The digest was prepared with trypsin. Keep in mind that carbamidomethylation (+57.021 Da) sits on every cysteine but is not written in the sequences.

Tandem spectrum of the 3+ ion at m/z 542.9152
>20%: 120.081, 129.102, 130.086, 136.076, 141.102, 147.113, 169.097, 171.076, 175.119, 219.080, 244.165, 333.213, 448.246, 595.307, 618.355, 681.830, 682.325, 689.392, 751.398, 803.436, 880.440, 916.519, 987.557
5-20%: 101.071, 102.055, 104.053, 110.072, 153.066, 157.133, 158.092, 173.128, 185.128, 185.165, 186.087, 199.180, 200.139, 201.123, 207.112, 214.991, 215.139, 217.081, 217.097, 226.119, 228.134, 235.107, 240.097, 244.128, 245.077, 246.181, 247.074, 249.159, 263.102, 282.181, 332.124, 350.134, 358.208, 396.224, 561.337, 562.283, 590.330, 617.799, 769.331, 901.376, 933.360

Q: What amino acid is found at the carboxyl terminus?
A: Residue: lysine (K).

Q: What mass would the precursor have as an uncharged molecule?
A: Mass (neutral) 1625.724 Da, computed as (m/z − 1.00728) × 3.

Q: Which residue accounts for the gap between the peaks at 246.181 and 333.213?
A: A residue mass of 87.032, that of serine (S), matches the observed gap of 87.032.

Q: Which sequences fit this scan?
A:
* DMQEDKEGVFDSVK [high, 99%]

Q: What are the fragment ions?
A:
m/z 101.071: Imm-Q
m/z 102.055: Imm-E
m/z 104.053: Imm-M
m/z 120.081: Imm-F
m/z 129.102: y1-18
m/z 130.086: y1-17
m/z 147.113: y1
m/z 219.080: a2
m/z 246.181: y2
m/z 247.074: b2
m/z 332.124: int FDS-18
m/z 333.213: y3
m/z 350.134: int FDS
m/z 562.283: y10^2
m/z 595.307: y5
m/z 617.799: y11-18^2
m/z 681.830: y12-18^2
m/z 682.325: y12-17^2
m/z 751.398: y7
m/z 880.440: y8
m/z 933.360: b8

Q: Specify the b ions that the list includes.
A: b2 and b8.